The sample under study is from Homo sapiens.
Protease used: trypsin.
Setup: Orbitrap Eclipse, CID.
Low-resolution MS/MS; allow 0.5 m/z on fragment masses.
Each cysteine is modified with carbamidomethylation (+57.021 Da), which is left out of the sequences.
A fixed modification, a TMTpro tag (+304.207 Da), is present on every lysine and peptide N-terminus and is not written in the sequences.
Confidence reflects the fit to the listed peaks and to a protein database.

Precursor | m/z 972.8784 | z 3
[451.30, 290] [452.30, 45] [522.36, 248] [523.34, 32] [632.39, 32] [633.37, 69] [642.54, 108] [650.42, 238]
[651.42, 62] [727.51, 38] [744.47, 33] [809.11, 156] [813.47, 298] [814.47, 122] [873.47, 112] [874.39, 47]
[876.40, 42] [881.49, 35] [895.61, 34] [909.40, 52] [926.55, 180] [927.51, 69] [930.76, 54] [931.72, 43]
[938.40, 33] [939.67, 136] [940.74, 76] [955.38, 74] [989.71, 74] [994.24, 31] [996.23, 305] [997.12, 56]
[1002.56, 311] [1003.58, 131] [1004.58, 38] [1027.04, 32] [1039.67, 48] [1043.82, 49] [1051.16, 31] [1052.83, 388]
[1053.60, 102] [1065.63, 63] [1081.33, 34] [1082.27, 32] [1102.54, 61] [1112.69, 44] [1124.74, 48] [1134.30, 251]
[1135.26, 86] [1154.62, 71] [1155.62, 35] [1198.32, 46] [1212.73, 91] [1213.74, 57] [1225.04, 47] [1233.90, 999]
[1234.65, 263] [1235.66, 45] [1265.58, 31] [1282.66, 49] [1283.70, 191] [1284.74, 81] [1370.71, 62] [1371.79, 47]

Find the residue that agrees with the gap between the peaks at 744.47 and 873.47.
The separation is 129.00, consistent with glutamate (E) at residue mass 129.04.

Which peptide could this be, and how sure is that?
LVNLEEPLASTYQDILYQAK
Confidence in the match: secure

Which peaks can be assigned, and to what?
- 451.30: y_1
- 452.30: y_1+i
- 522.36: y_2
- 523.34: y_2+i
- 632.39: y_3-H2O
- 650.42: y_3
- 651.42: y_3+i
- 744.47: b_4
- 809.11: b_12-H2O^2 or y_11-NH3^2
- 813.47: y_4
- 814.47: y_4+i
- 873.47: b_5
- 874.39: b_5+i
- 926.55: y_5
- 927.51: y_5+i
- 939.67: b_14^2
- 996.23: b_15^2
- 1002.56: b_6
- 1003.58: b_6+i
- 1039.67: y_6
- 1052.83: b_16^2
- 1134.30: b_17^2
- 1154.62: y_7
- 1155.62: y_7+i
- 1198.32: b_18^2
- 1212.73: b_8
- 1213.74: b_8+i
- 1233.90: b_19^2
- 1282.66: y_8
- 1283.70: b_9
- 1284.74: b_9+i
- 1370.71: b_10
- 1371.79: b_10+i

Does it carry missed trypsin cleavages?
Missed cleavages: none.

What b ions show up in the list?
b4, b5, b6, b8, b9, b10, b14, b15, b16, b17, b18 and b19.